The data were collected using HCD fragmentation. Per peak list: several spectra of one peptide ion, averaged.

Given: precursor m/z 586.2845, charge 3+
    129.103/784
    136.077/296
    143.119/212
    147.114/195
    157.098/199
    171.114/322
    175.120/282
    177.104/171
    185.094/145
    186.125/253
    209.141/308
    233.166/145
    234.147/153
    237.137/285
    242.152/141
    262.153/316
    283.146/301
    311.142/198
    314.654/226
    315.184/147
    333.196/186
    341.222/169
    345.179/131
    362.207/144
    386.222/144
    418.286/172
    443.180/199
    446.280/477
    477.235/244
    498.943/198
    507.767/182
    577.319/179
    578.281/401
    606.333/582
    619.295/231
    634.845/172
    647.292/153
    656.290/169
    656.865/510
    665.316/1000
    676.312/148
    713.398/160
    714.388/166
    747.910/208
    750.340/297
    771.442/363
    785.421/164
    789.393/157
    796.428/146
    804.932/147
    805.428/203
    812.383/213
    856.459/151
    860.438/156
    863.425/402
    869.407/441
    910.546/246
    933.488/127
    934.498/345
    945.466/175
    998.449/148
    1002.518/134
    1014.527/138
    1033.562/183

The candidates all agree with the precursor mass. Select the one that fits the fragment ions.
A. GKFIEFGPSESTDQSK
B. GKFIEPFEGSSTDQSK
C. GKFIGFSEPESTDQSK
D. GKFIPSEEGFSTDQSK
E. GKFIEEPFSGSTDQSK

Answer: D
Count the b and y ions that match: 10 for A, 10 for B, 10 for C, 14 for D and 10 for E.

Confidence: 99%
Fragment assignments: y(1)-H2O (129.103); y(1) (147.114); b(2) (186.125); y(2) (234.147); b(3)-H2O (315.184); b(3) (333.196); y(3)-NH3 (345.179); y(3) (362.207); a(4) (418.286); int PSEE (443.180); b(4) (446.280); y(4) (477.235); y(5) (578.281); y(12)++ (656.290); y(6) (665.316); y(7) (812.383); y(8) (869.407); b(9) (945.466); y(9) (998.449)